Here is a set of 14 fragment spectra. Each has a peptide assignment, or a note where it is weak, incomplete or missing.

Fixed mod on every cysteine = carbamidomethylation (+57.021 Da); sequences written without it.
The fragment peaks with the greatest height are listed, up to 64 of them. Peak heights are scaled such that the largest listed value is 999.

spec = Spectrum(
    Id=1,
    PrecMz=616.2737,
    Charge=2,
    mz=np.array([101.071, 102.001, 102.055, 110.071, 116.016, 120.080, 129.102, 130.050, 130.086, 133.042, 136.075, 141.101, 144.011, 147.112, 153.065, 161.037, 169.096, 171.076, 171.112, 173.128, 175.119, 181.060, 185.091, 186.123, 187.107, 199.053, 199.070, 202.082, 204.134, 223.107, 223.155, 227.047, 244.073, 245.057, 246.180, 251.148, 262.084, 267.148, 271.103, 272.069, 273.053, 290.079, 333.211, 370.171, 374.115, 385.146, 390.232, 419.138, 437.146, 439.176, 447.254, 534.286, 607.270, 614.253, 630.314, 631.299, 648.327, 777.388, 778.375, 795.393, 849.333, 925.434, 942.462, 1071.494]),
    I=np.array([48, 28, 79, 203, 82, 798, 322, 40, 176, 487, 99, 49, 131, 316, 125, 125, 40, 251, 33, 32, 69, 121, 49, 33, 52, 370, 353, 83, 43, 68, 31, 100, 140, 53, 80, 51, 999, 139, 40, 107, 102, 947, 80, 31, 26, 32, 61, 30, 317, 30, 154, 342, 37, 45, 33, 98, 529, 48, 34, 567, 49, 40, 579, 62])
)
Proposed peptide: CEFYNAGGSVK
Probability correct: 0.75
Ion assignments: 262.084 (a2); 290.079 (b2); 120.080 (Imm-F); 942.462 (y9); 795.393 (y8); 133.042 (a1); 129.102 (y1-H2O); 437.146 (b3); 147.112 (y1); 130.086 (y1-NH3); 447.254 (y5); 272.069 (b2-H2O); 136.075 (Imm-Y); 202.082 (int. GGS); 246.180 (y2); 333.211 (y3); 102.055 (Imm-E); 1071.494 (y10); 390.232 (y4); 187.107 (int. SV); 777.388 (y8-H2O); 925.434 (y9-NH3); 169.096 (int. SV-H2O); 607.270 (precursor-H2O++); 778.375 (y8-NH3); 419.138 (b3-H2O)

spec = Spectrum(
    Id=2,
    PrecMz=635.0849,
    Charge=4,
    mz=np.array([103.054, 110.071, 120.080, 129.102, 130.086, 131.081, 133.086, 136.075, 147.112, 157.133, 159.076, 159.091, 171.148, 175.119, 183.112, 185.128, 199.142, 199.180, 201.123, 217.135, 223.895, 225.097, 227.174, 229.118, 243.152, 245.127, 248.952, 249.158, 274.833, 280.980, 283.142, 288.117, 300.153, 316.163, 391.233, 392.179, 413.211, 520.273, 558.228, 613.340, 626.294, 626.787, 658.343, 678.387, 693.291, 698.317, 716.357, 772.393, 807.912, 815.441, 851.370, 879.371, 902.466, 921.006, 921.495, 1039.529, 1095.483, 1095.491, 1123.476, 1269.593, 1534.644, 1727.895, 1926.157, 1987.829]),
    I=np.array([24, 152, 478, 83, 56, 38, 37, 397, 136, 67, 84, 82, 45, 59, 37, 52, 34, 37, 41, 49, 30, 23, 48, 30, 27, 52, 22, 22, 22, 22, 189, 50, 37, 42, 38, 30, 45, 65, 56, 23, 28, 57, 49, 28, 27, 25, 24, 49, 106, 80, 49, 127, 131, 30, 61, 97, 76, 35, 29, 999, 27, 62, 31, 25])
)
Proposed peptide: FYSAEVLLALDYLHSHNIIYR
Probability correct: 0.90
Mass error: -0.4 ppm
Protein match: cAMP-dependent protein kinase (DASC09_000560, A0AAV5QDU4)
Ion assignments: 120.080 (Imm-F); 136.075 (Imm-Y); 283.142 (a2); 110.071 (Imm-H); 902.466 (y7); 807.912 (y13++); 1039.529 (y8); 815.441 (y6); 520.273 (y8++); 1727.895 (y14); 175.119 (y1); 288.117 (int. SAE); 772.393 (y12++); 658.343 (y10++); 300.153 (int. AEV); 392.179 (int. LDY); 921.006 (y15++); 678.387 (y5)

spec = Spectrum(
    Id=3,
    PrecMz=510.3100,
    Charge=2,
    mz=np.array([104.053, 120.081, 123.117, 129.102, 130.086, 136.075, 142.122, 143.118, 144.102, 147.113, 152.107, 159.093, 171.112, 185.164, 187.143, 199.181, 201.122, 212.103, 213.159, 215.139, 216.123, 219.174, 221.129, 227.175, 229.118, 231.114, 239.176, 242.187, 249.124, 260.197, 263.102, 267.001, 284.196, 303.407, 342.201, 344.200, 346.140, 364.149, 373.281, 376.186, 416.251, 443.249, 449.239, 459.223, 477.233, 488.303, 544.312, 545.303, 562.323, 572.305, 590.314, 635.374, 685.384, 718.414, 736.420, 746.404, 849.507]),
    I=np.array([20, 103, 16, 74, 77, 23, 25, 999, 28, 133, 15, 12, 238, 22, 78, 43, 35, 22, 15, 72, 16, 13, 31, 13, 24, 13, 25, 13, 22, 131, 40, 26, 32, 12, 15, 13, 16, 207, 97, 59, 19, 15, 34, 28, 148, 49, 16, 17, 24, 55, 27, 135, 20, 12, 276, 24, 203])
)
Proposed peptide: GILTFDLLK
Probability correct: 0.99
Mass error: -0.8 ppm
Protein match: Translation initiation factor eIF2B subunit epsilon (DASC09_042940, A0AAV5QQE3)
Ion assignments: 143.118 (a2); 736.420 (y6); 171.112 (b2); 364.149 (int. TFD); 849.507 (y7); 477.233 (int. LTFD); 635.374 (y5); 147.113 (y1); 260.197 (y2); 120.081 (Imm-F); 373.281 (y3); 187.143 (int. LT-CO); 130.086 (y1-NH3); 129.102 (y1-H2O); 215.139 (int. LT); 376.186 (int. FDL); 488.303 (y4); 199.181 (int. IL-CO); 263.102 (int. FD); 201.122 (int. DL-CO); 284.196 (b3); 221.129 (int. TF-CO); 229.118 (int. DL); 249.124 (int. TF); 416.251 (y7-H2O++); 346.140 (int. TFD-H2O); 342.201 (int. DLL); 231.114 (int. TF-H2O); 242.187 (y2-H2O); 227.175 (int. IL); 718.414 (y6-H2O)

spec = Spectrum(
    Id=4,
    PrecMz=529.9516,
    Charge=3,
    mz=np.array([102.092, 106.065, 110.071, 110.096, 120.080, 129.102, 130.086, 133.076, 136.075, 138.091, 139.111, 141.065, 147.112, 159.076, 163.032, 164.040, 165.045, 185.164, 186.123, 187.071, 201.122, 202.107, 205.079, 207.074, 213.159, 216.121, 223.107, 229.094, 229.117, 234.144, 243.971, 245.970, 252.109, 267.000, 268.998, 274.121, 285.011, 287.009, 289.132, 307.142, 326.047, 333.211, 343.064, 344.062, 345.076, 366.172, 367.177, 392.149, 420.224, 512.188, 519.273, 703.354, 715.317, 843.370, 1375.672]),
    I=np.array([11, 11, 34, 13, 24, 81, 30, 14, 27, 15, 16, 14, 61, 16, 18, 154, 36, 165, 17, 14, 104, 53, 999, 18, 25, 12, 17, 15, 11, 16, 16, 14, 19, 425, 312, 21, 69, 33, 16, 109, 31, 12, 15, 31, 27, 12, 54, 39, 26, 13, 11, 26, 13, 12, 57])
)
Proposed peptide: VLGEDGKDIQIICK
Probability correct: 0.90
Mass error: -0.5 ppm
Protein match: Pyruvate kinase (DASC09_000290, A0AAV5QDD5)
Ion assignments: 185.164 (a2); 307.142 (y2); 129.102 (y1-H2O); 147.112 (y1); 1375.672 (y12); 130.086 (y1-NH3); 420.224 (y3); 213.159 (b2); 289.132 (y2-H2O)

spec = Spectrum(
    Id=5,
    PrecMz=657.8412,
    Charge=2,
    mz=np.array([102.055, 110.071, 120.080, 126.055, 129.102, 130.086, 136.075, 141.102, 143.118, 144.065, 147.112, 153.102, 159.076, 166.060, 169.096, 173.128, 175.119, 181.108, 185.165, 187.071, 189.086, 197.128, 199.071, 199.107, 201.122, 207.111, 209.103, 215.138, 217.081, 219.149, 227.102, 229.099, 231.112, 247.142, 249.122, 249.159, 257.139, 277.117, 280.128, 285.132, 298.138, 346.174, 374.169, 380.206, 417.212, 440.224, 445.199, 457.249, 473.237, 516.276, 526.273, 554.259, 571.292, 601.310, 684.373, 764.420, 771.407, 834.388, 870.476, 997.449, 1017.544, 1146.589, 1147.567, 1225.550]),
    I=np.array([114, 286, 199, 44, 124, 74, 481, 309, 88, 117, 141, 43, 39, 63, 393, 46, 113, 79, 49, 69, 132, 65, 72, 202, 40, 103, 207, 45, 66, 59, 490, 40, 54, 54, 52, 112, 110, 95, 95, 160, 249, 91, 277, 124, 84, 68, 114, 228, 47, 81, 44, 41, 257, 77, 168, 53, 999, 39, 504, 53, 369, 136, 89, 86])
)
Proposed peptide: APEFVSINPNAR
Probability correct: 0.99
Mass error: -3.8 ppm
Protein match: Protein URE2 (DASC09_039520, A0AAV5QP79)
Ion assignments: 771.407 (y7); 870.476 (y8); 227.102 (int. PE); 169.096 (b2); 1017.544 (y9); 141.102 (a2); 374.169 (int. PEF); 571.292 (y5); 298.138 (b3); 457.249 (y4); 199.107 (int. PE-CO); 120.080 (Imm-F); 684.373 (y6); 1146.589 (y10); 102.055 (Imm-E); 175.119 (y1); 277.117 (int. EF); 280.128 (b3-H2O); 440.224 (y4-NH3); 219.149 (int. FV-CO); 247.142 (int. FV); 249.122 (int. EF-CO); 473.237 (int. PEFV); 173.128 (int. SI-CO); 201.122 (int. SI)

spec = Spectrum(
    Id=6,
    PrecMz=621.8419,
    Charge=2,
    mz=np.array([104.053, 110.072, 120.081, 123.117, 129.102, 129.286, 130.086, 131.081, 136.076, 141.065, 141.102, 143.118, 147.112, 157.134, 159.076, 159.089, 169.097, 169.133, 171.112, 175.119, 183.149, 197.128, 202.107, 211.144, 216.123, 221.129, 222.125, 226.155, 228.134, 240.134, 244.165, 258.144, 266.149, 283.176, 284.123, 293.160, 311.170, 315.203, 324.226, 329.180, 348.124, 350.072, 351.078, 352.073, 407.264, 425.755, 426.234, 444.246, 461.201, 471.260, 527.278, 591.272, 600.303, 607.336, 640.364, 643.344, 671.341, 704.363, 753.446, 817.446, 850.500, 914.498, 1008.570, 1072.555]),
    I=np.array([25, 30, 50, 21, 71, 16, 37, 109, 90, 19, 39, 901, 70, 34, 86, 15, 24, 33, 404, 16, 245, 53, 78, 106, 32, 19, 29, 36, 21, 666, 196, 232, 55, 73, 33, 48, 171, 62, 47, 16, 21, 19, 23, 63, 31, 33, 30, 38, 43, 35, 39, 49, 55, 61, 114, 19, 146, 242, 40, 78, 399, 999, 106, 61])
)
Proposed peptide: GISAPIIM(+15.99)EAPK
Probability correct: 0.99
Mass error: +0.2 ppm
Protein match: Mitochondrial 2-oxodicarboxylate carrier (DASC09_022830, A0AAV5QJJ8)
Ion assignments: 914.498 (y8); 143.118 (a2); 240.134 (b3-H2O); 171.112 (b2); 850.500 (y8-CH4SO); 183.149 (int. PI-CO); 704.363 (y6); 258.144 (b3); 244.165 (y2); 311.170 (b4-H2O); 671.341 (int. PIIM(+15.99)EA); 640.364 (y6-CH4SO); 131.081 (int. SA-CO); 1008.570 (y10-CH4SO); 211.144 (int. PI); 159.076 (int. SA); 817.446 (y7); 129.102 (y1-H2O); 147.112 (y1); 315.203 (y3); 600.303 (int. PIIM(+15.99)E); 591.272 (y5); 324.226 (int. PII); 753.446 (y7-CH4SO); 141.102 (int. AP-CO); 527.278 (y5-CH4SO); 444.246 (y4); 130.086 (y1-NH3); 226.155 (y2-H2O); 471.260 (int. PIIM(+15.99)); 426.234 (b5); 104.053 (Imm-M); 169.097 (int. AP); 348.124 (int. M(+15.99)EA); 141.065 (int. SA-H2O); 329.180 (b4)

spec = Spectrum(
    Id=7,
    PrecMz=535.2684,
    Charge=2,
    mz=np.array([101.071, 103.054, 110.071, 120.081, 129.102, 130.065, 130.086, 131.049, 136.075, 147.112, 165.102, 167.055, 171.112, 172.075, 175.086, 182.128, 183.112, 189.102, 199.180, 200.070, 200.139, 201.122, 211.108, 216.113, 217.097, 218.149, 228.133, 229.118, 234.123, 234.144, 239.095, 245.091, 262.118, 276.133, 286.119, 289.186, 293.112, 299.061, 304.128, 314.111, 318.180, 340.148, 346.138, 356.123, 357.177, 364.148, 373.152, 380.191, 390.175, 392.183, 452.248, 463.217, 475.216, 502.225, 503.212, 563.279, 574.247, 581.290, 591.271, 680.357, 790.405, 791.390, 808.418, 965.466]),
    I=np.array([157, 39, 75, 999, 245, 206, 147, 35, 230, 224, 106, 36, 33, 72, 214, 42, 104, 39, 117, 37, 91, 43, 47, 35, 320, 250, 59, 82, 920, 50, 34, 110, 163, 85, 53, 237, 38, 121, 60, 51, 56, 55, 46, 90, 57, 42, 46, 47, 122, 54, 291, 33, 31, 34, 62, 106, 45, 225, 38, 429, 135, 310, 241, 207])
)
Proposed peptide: NFQVEYAAK
Probability correct: 0.99
Mass error: -1.6 ppm
Protein match: Proteasome core particle subunit alpha 7 (DASC09_046260, A0AAV5QRD8)
Ion assignments: 120.081 (Imm-F); 234.123 (a2); 680.357 (y6); 791.390 (y7-NH3); 452.248 (y4); 218.149 (y2); 129.102 (y1-H2O); 808.418 (y7); 289.186 (y3); 136.075 (Imm-Y); 581.290 (y5); 147.112 (y1); 262.118 (b2); 101.071 (Imm-Q); 130.086 (y1-NH3); 790.405 (y7-H2O); 390.175 (b3); 245.091 (b2-NH3); 563.279 (y5-H2O); 200.139 (y2-H2O); 276.133 (int. FQ); 229.118 (int. VE); 228.133 (int. QV); 357.177 (int. QVE); 392.183 (int. VEY); 211.108 (int. VE-H2O); 373.152 (b3-NH3); 346.138 (int. EYA-H2O); 201.122 (y2-NH3); 364.148 (int. EYA); 293.112 (int. EY); 463.217 (int. VEYA)

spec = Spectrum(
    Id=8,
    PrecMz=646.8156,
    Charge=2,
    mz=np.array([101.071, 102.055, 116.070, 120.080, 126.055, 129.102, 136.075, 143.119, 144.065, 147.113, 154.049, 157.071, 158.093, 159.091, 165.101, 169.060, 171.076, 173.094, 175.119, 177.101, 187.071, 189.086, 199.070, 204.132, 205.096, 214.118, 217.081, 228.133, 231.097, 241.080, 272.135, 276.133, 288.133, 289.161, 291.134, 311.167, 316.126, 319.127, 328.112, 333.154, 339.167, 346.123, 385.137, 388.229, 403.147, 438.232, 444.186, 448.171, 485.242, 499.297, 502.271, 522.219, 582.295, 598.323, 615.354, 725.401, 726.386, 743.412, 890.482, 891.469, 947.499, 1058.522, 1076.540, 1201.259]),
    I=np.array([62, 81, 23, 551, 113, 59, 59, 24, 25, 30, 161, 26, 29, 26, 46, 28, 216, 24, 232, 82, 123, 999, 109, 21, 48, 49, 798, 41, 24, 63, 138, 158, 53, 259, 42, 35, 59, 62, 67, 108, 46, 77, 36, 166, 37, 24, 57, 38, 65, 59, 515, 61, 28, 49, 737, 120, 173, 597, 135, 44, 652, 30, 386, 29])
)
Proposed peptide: SEEGFQLNVNR
Probability correct: 0.99
Mass error: +0.7 ppm
Protein match: 60S ribosomal protein L13 (DASC09_007020, A0AAV5QFH7)
Ion assignments: 189.086 (a2); 217.081 (b2); 615.354 (y5); 947.499 (y8); 743.412 (y6); 120.080 (Imm-F); 502.271 (y4); 1076.540 (y9); 289.161 (y2); 175.119 (y1); 726.386 (y6-NH3); 388.229 (y3); 276.133 (int. FQ); 272.135 (y2-NH3); 890.482 (y7); 187.071 (int. EG); 199.070 (b2-H2O); 333.154 (int. GFQ); 177.101 (int. GF-CO); 102.055 (Imm-E); 346.123 (b3); 328.112 (b3-H2O); 485.242 (y4-NH3); 101.071 (Imm-Q); 598.323 (y5-NH3); 214.118 (int. NV); 205.096 (int. GF); 228.133 (int. LN); 403.147 (b4); 385.137 (b4-H2O); 158.093 (y1-NH3); 169.060 (int. EG-H2O)

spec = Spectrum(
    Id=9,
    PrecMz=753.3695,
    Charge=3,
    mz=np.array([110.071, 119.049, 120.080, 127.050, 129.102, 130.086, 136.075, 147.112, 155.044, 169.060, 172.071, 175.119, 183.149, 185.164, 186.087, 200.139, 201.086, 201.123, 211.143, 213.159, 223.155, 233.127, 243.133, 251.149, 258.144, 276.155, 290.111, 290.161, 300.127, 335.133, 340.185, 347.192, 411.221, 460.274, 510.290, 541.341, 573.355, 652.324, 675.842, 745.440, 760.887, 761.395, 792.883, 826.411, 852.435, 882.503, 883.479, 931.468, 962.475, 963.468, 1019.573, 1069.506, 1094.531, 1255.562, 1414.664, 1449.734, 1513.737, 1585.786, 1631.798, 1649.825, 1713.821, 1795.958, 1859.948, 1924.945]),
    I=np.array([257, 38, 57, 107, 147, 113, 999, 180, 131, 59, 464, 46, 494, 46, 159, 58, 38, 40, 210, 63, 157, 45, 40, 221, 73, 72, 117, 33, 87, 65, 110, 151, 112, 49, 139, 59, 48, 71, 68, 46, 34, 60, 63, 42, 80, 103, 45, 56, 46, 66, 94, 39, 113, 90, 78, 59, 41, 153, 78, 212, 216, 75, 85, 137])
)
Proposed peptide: GNYPIEAVTM(+15.99)M(+15.99)HHTALLAEK
Probability correct: 0.99
Mass error: -0.2 ppm
Protein match: Pyruvate kinase (DASC09_000290, A0AAV5QDD5)
Ion assignments: 136.075 (Imm-Y); 183.149 (int. PI-CO); 172.071 (b2); 110.071 (Imm-H); 1713.821 (y15); 1649.825 (y15-CH4SO); 211.143 (int. PI); 147.112 (y1); 347.192 (y3); 129.102 (y1-H2O); 510.290 (y9++); 155.044 (b2-NH3); 130.086 (y1-NH3); 411.221 (int. PIEA); 340.185 (int. PIE); 882.503 (y8); 1019.573 (y9); 1859.948 (y17-CH4SO); 1414.664 (y12); 258.144 (y2-H2O); 276.155 (y2); 335.133 (b3); 792.883 (y14++); 460.274 (y4); 573.355 (y5); 745.440 (y7); 962.475 (y17++); 826.411 (b8-H2O); 1513.737 (y13); 201.123 (int. VT); 243.133 (int. IE); 201.086 (int. EA)

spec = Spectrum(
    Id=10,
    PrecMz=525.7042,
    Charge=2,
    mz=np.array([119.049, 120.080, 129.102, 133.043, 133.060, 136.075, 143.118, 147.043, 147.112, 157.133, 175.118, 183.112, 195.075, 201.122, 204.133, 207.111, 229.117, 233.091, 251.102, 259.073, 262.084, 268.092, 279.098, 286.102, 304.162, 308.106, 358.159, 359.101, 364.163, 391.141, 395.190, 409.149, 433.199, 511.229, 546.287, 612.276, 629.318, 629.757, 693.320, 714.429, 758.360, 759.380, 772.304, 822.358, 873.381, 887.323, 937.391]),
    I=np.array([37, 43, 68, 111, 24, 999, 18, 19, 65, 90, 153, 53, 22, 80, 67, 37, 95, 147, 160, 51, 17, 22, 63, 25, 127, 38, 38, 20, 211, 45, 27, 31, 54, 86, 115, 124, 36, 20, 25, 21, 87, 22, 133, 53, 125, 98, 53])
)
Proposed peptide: YDCTFCGK
Probability correct: 0.99
Mass error: -0.8 ppm
Protein match: Ribosomal 60S subunit protein L43B (DASC09_003020, A0AAV5QE85)
Ion assignments: 136.075 (Imm-Y); 364.163 (y3); 251.102 (a2); 772.304 (y6); 612.276 (y5); 133.043 (Imm-C(cam)); 887.323 (y7); 511.229 (y4); 129.102 (y1-H2O); 204.133 (y2); 147.112 (y1); 279.098 (b2); 391.141 (int. CTF-H2O); 120.080 (Imm-F); 308.106 (int. FC); 409.149 (int. CTF); 262.084 (int. CT)

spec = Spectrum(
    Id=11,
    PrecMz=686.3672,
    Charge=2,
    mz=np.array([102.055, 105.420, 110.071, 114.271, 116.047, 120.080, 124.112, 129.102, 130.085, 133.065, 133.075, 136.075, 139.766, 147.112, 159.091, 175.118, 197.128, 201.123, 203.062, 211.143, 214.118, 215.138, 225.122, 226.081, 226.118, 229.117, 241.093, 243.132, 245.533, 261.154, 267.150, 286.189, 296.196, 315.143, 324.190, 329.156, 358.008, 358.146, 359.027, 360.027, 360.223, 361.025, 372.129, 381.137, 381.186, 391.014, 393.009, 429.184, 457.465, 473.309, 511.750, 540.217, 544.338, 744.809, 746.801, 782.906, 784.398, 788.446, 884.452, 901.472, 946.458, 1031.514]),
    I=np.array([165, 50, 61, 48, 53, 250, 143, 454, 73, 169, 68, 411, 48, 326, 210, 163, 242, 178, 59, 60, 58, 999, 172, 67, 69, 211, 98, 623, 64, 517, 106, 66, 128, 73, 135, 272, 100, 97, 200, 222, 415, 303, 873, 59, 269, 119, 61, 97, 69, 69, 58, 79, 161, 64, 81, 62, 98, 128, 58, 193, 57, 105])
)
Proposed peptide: ELVENGWAIVNK
Probability correct: 0.99
Mass error: +0.3 ppm
Protein match: Endonuclease LCL3 (DASC09_028880, A0AAV5QN32)
Ion assignments: 215.138 (a2); 243.132 (b2); 261.154 (y2); 129.102 (y1-H2O); 360.223 (y3); 147.112 (y1); 159.091 (Imm-W); 901.472 (y8); 225.122 (b2-H2O); 102.055 (a1); 544.338 (y5); 324.190 (b3-H2O); 429.184 (int. NGWA); 358.146 (int. NGW); 315.143 (int. GWA); 130.085 (y1-NH3); 473.309 (y4); 884.452 (y8-NH3)

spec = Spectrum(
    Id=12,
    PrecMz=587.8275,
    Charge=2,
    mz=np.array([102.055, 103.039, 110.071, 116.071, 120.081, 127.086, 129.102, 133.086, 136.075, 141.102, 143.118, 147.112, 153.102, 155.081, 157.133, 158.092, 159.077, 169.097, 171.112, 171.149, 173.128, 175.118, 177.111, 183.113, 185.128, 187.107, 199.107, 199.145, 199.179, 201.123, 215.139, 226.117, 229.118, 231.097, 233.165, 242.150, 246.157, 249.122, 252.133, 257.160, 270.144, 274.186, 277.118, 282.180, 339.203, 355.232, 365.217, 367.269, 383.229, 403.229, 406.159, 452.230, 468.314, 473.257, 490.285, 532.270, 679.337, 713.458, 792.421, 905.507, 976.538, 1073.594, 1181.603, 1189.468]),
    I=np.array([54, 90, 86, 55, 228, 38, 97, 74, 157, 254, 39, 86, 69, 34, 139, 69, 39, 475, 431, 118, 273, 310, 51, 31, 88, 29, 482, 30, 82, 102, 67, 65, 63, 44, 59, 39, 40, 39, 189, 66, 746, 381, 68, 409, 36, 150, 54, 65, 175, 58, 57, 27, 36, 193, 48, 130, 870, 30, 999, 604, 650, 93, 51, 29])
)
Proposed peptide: TPALIFEEVR
Probability correct: 0.99
Mass error: +0.9 ppm
Protein match: Casein kinase II subunit alpha (DASC09_038090, A0AAV5QP92)
Ion assignments: 792.421 (y6); 679.337 (y5); 270.144 (b3); 976.538 (y8); 905.507 (y7); 199.107 (b2); 169.097 (int. PA); 171.112 (a2); 282.180 (int. PAL); 274.186 (y2); 175.118 (y1); 141.102 (int. PA-CO); 120.081 (Imm-F); 252.133 (b3-H2O); 383.229 (b4); 355.232 (a4); 157.133 (int. AL-CO); 532.270 (y4); 201.123 (int. EV-CO); 1073.594 (y9); 185.128 (int. AL); 158.092 (y1-NH3); 277.118 (int. FE); 257.160 (y2-NH3); 229.118 (int. EV); 403.229 (y3); 406.159 (int. FEE); 365.217 (b4-H2O); 102.055 (Imm-E); 249.122 (int. FE-CO); 242.150 (a3)

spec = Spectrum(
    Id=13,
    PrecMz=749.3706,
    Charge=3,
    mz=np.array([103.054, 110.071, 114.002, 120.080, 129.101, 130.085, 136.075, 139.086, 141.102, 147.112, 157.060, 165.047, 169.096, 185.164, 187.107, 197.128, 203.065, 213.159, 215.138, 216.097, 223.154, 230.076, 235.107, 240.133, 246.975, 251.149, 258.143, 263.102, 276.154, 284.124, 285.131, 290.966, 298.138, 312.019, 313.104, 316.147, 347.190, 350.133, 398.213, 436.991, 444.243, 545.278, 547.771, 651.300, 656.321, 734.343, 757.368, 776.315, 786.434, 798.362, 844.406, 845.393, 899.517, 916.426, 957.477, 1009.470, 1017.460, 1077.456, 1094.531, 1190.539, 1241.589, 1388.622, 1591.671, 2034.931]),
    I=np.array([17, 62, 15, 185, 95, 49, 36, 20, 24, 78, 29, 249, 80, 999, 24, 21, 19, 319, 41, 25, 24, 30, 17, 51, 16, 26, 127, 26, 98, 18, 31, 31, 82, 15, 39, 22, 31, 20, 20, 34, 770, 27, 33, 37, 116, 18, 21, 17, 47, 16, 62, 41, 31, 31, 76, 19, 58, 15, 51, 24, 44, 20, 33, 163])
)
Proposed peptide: IVSDFDNTLFHISTPDPAEK
Probability correct: 0.99
Mass error: -0.1 ppm
Protein match: Arp2/3 complex 34 kDa subunit (DASC09_014100, A0AAV5QI73)
Ion assignments: 185.164 (a2); 444.243 (y4); 213.159 (b2); 120.080 (Imm-F); 258.143 (y2-H2O); 656.321 (y6); 276.154 (y2); 129.101 (y1-H2O); 298.138 (int. PAE); 169.096 (int. PA); 147.112 (y1); 957.477 (y9); 844.406 (y8); 110.071 (Imm-H); 1017.460 (y18++); 1094.531 (y10); 130.085 (y1-NH3); 215.138 (int. TL); 547.771 (y10++); 285.131 (int. FH); 347.190 (y3); 230.076 (int. DN); 263.102 (int. DF); 251.149 (int. HI); 216.097 (int. NT); 187.107 (int. VS); 223.154 (int. HI-CO); 141.102 (int. PA-CO); 757.368 (y7); 197.128 (int. TL-H2O); 350.133 (int. SDF); 203.065 (int. SD); 284.124 (int. DPA); 235.107 (int. DF-CO)

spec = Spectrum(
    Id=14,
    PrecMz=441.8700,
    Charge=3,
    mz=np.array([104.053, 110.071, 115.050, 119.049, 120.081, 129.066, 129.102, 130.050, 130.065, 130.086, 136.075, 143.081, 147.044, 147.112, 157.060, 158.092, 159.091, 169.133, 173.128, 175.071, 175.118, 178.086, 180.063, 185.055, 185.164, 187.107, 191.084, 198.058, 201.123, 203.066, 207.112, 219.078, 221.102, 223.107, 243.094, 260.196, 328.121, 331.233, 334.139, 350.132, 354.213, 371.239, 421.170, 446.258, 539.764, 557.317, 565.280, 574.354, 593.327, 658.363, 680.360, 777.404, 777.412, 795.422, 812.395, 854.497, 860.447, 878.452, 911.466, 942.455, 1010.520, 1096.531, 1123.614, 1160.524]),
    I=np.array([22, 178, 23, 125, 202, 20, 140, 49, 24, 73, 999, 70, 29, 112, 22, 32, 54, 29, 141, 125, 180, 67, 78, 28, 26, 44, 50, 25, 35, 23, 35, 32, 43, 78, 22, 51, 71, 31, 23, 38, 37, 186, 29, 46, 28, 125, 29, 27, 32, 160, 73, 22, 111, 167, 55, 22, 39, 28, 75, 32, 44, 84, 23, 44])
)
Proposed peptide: YSMM(+15.99)HTWPVR
Probability correct: 0.90
Also possible: YSM(+15.99)MHTWPVR, 0.10
The peaks do not settle the modification site.
Mass error: -1.4 ppm
Protein match: V-type proton ATPase catalytic subunit A (DASC09_012880, A0AAV5QGJ1)
Ion assignments, taking the likeliest candidate: 136.075 (Imm-Y); 371.239 (y3); 175.118 (y1); 110.071 (Imm-H); 795.422 (y6); 658.363 (y5); 557.317 (y4); 777.412 (y6-H2O); 1096.531 (y9-CH4SO); 223.107 (a2); 159.091 (Imm-W); 191.084 (int. SM-CO); 1160.524 (y9); 354.213 (y3-NH3); 942.455 (y7); 158.092 (y1-NH3); 219.078 (int. SM); 878.452 (y7-CH4SO); 104.053 (Imm-M)

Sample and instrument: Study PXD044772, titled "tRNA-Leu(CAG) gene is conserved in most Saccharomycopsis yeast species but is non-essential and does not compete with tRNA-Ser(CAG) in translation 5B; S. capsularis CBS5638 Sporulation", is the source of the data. This sample is of Saccharomycopsis capsularis origin. The peptides come from proteins digested with trypsin. Source instrument: Q Exactive. Charge deconvolution was applied to those fragments whose charge was readable.